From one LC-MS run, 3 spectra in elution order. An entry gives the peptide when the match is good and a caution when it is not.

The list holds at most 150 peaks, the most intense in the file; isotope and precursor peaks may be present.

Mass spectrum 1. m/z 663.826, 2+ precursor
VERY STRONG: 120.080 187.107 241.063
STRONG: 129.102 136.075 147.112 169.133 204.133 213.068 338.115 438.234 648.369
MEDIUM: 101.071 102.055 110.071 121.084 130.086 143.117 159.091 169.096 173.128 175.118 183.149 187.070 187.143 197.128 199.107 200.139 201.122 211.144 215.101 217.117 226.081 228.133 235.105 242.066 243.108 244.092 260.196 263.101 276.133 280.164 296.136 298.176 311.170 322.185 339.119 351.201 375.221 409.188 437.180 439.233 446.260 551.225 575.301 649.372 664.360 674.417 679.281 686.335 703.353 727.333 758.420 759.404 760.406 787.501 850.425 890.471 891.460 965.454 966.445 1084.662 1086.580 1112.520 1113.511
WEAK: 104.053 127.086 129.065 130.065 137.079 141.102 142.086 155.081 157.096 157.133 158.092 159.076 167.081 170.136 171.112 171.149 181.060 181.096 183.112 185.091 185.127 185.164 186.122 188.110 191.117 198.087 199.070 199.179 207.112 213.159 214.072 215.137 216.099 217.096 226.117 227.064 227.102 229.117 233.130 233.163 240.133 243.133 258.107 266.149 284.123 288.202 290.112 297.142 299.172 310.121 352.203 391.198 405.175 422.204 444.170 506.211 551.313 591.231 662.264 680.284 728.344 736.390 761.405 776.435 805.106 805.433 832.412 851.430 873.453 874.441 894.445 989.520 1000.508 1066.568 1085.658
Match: C(+39.99)PPVNQPLSFGK (0.40) / none of these (0.60)
Labelled peaks:
101.071  imm Q
120.080  imm F
121.084  imm F M+1
129.102  y1-H2O
130.086  y1-NH3
147.112  y1
169.133  PV-CO internal
170.136  PV-CO internal M+1
173.128  LS-CO internal
183.112  LS-H2O internal
183.149  PL-CO internal
186.122  y2-H2O
187.107  y2-NH3
188.110  y2-NH3 M+1
197.128  PV internal
201.122  LS internal
204.133  y2
207.112  SF-CO internal
211.144  PL internal
213.068  a2
214.072  a2 M+1
217.096  SF-H2O internal
226.117  QP internal
235.105  SF internal
241.063  b2
242.066  b2 M+1
243.108  NQ internal
280.164  PLS-H2O internal
298.176  PLS internal
310.121  a3
311.170  PVN internal
338.115  b3
339.119  b3 M+1
351.201  y3
352.203  y3 M+1
409.188  a4
437.180  b4
438.234  y4
439.233  y4 M+1
551.225  b5
551.313  y5
648.369  y6
649.372  y6 M+1
679.281  b6
680.284  b6 M+1
758.420  y7-H2O
759.404  y7-NH3
760.406  y7-NH3 M+1
761.405  y7-NH3 M+2
890.471  y8
1086.580  y10

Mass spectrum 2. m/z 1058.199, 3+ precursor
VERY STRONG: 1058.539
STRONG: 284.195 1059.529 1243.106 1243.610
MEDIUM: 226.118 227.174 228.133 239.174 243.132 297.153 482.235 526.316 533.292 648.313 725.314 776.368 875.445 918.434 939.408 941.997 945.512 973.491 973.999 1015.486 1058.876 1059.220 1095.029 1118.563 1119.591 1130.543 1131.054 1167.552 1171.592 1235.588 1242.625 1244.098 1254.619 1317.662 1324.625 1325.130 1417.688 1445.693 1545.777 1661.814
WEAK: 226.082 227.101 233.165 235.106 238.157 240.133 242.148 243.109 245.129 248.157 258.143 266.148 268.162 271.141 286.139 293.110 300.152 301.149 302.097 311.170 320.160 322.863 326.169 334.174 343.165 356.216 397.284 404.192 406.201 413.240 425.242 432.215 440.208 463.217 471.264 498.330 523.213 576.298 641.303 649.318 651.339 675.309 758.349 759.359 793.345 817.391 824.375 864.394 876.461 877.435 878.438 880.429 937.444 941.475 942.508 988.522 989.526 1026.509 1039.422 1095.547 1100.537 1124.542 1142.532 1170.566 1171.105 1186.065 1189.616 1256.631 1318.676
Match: AVLLEYPQAGQQDVDKGGWELVQDD(+57.02)LTK (0.35) / none of these (0.65)
Labelled peaks:
248.157  y2
258.143  y4-H2O 2+
284.195  b3
297.153  PQA internal
301.149  DKG internal
356.216  LLE internal
397.284  b4
526.316  b5
533.292  y4
648.313  y5
649.318  y5 M+1
758.349  y6-H2O
759.359  y6-NH3
776.368  y6
875.445  y7
878.438  b16 2+
880.429  y15 2+
988.522  y8
989.526  y8 M+1
1100.537  y9-NH3
1254.619  b23-NH3 2+
1417.688  y12
1545.777  y13

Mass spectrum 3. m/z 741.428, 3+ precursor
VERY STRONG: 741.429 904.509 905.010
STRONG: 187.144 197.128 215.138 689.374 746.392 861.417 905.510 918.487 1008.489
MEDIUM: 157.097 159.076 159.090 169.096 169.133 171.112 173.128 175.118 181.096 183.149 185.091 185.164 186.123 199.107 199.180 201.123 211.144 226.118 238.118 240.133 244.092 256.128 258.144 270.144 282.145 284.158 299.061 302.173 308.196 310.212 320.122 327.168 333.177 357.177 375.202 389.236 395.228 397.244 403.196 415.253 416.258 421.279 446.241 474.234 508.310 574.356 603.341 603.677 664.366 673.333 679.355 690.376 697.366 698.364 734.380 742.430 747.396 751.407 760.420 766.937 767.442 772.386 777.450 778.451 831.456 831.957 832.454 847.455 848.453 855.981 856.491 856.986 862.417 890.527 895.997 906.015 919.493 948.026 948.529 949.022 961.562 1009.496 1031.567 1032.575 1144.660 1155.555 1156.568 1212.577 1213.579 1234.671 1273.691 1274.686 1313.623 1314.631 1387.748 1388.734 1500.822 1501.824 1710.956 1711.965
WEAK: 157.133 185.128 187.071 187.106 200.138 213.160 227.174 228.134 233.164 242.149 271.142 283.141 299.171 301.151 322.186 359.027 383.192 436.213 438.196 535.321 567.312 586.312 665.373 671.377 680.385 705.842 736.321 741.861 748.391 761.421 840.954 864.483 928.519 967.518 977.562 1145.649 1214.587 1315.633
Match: LTISPPLLNELIASADK(+57.02)LEK (0.55) / LTISPPLLNELIASADKLE(+57.02)K (0.10) / LTISPPLLNELIASAD(+57.02)KLEK (0.05) / LTISPPLLNELIASADKLEK(+57.02) (0.05) / none of these (0.25)
Labelled peaks (first sequence):
157.097  SP-CO internal
157.133  IA-CO internal
159.076  AS internal
173.128  IS-CO internal
183.149  PL-CO internal
185.091  SP internal
185.128  IA internal
187.071  AD internal
187.144  a2
197.128  b2-H2O
199.180  LL-CO internal
200.138  LN-CO internal
201.123  IS internal
211.144  PL internal
215.138  b2
227.174  LL internal
228.134  LN internal
244.092  NE internal
258.144  y2-H2O
282.145  SPP internal
301.151  DK(+57.02) internal
308.196  PPL internal
310.212  b3-H2O
357.177  LNE internal
389.236  y3
395.228  ISPP internal
397.244  b4-H2O
415.253  b4
421.279  PPLL internal
535.321  PPLLN internal
567.312  PLLNE internal
574.356  y4
664.366  PPLLNE internal
665.373  PPLLNE internal M+1
671.377  y5-H2O
689.374  y5
690.376  y5 M+1
741.429  p 3+
760.420  y6
761.421  y6 M+1
847.455  y7
848.453  y7 M+1
855.981  y15 2+
895.997  y16-NH3 2+
904.509  y16 2+
905.010  y16 2+ M+1
905.510  y16 2+ M+2
906.015  y16 2+ M+3
918.487  y8
919.493  y8 M+1
948.026  y17 2+
948.529  y17 2+ M+1
949.022  y17 2+ M+2
1031.567  y9
1032.575  y9 M+1
1144.660  y10
1273.691  y11
1274.686  y11 M+1
1387.748  y12
1500.822  y13
1501.824  y13 M+1
1710.956  y15
1711.965  y15 M+1

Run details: The sample is from Phaeodactylum tricornutum. Sample conditions: material: cells. enzyme=trypsin. Data were collected on Q Exactive Plus.